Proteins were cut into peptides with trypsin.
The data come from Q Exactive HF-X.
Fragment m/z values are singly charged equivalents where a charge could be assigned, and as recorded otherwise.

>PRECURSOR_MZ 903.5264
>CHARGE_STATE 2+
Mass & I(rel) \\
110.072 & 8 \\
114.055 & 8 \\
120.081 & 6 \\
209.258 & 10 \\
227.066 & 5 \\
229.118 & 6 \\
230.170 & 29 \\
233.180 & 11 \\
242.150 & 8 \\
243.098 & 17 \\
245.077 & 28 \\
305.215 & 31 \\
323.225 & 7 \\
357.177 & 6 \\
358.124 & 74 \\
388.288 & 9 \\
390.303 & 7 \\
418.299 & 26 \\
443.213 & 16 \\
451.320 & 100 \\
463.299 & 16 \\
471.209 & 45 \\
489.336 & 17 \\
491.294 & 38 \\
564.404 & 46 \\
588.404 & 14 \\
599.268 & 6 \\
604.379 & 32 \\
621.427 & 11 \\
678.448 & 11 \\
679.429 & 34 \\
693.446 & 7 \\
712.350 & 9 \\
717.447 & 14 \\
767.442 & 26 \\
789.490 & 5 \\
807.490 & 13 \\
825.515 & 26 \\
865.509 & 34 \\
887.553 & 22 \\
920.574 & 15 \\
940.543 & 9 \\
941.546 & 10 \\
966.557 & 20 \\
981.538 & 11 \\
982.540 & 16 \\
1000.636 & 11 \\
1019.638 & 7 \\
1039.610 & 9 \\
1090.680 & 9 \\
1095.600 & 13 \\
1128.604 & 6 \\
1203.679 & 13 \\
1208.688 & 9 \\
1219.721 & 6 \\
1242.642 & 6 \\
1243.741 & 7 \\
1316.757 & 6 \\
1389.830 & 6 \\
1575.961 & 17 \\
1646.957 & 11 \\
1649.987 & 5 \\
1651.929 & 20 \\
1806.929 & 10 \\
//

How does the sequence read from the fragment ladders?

At charge 2+, a precursor m/z of 903.5264 gives a neutral mass of 1805.038 Da.

y-ion ladder, read starting at the C-terminus, from H2O plus a proton (19.018):
y1 451.320: +432.302 = K(+304.21)
y2 564.404: +113.084 = L/I
y3 621.427: +57.023 = G
y4 678.448: +57.021 = G
y5 825.515: +147.067 = F
y6 940.543: +115.028 = D
y7 1039.610: +99.067 = V
Step from the final y ion to the whole peptide (MH+): 766.44 = a stretch that the mass alone does not identify

For the b series, read from the N-terminus and start from a proton (1.007):
b1 491.294: +490.287 = W with the terminal +304.21
b2 604.379: +113.085 = L/I
b3 767.442: +163.063 = Y
b5 981.538: +214.096 = a mass that would fit D + V
b6 1128.604: +147.066 = F
b? 1242.642: +114.038 = perhaps N, or G + G
Last b -> MH+ - H2O (whole peptide): 545.39 = a mass that would fit K(+304.21) + L/I

Spectrum assigned to [TMTpro]-WLYVDFGGIK[TMTpro] (calc. 1805.037 Da). Telling L from I takes more than these masses.

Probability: 99%
Interpreted peaks:
* 451.320 = y(1)
* 564.404 = y(2)
* 621.427 = y(3)
* 678.448 = y(4)
* 825.515 = y(5)
* 940.543 = y(6)
* 1039.610 = y(7)
* 491.294 = b(1)
* 604.379 = b(2)
* 767.442 = b(3)
* 981.538 = b(5)
* 1128.604 = b(6)
* 1242.642 = b(8)
* 463.299 = a(1)
* 120.081 = imm. F
* 305.215 = whole tag
* 941.546 = y(6) isotope